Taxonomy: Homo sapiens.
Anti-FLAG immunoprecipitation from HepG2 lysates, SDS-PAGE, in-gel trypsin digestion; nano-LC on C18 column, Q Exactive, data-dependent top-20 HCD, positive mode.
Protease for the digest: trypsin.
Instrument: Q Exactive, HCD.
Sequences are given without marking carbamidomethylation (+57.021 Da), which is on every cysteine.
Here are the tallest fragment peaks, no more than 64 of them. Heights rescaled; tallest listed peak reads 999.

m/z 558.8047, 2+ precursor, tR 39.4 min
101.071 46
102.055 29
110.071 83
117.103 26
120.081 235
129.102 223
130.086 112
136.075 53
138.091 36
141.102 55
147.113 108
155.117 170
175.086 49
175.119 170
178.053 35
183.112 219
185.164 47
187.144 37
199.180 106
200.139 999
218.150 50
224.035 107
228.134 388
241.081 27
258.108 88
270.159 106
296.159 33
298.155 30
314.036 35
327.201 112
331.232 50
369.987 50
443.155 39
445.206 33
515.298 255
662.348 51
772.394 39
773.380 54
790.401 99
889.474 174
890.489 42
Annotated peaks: 101.071 is immonium Q | 102.055 is immonium E | 129.102 is y1-H2O | 130.086 is y1-NH3 | 147.113 is y1 | 200.139 is a2 | 218.150 is y2 | 228.134 is b2 | 258.108 is int(QE) | 327.201 is b3 | 331.232 is y3 | 445.206 is int(EW[Oxidation]L) | 515.298 is y4-H2O | 662.348 is y5 | 772.394 is y6-H2O | 773.380 is y6-NH3 | 790.401 is y6 | 889.474 is y7
Peptide candidates:
1. NLVQEW[Oxidation]LAK (moderate)